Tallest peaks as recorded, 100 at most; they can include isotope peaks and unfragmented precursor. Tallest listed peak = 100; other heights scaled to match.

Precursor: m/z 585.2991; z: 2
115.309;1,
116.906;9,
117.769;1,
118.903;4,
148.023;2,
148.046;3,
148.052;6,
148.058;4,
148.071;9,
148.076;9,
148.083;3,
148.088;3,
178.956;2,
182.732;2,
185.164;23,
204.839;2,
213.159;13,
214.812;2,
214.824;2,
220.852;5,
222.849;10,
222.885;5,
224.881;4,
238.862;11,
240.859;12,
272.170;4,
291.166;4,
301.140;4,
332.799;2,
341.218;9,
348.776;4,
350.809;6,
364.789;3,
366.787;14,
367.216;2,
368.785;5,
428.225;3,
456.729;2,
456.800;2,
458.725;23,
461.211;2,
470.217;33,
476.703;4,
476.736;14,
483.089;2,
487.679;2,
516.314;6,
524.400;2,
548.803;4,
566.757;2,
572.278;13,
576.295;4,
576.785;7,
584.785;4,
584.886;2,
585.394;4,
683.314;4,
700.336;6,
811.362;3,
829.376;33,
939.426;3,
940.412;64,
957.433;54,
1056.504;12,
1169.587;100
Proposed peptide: LVQEQGSHSK[Carbamidomethyl] (35%); LVQEQGSH[Carbamidomethyl]SK (30%)
Too few site-determining ions to place the modification firmly.
Precursor neutral mass: 1168.584 Da
Identified fragments, taking the likeliest candidate: 1169.587: precursor, 940.412: y8-NH3, 957.433: y8, 470.217: y8-H2O 2+, 829.376: y7, 185.164: a2, 213.159: b2, 572.278: y5, 1056.504: y9, 341.218: b3, 576.785: precursor-NH3 2+, 700.336: y6, 683.314: y6-NH3, 576.295: precursor-H2O 2+, 291.166: y2, 939.426: y8-H2O, 811.362: y7-H2O, 428.225: y3

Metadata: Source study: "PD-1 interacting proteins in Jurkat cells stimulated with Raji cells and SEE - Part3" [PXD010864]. The sample under study is from Homo sapiens. Recorded for this sample: strain: Jurkat T cells with Raji B cells; material: cell lysate; extract: Strep-Tactin affinity purification of PD-1 complexes. Proteins were cut into peptides with trypsin. The peptides were measured on Orbitrap Fusion Lumos. The peak lists were processed by MaxQuant, which moves fragments of known charge to their 1+ m/z.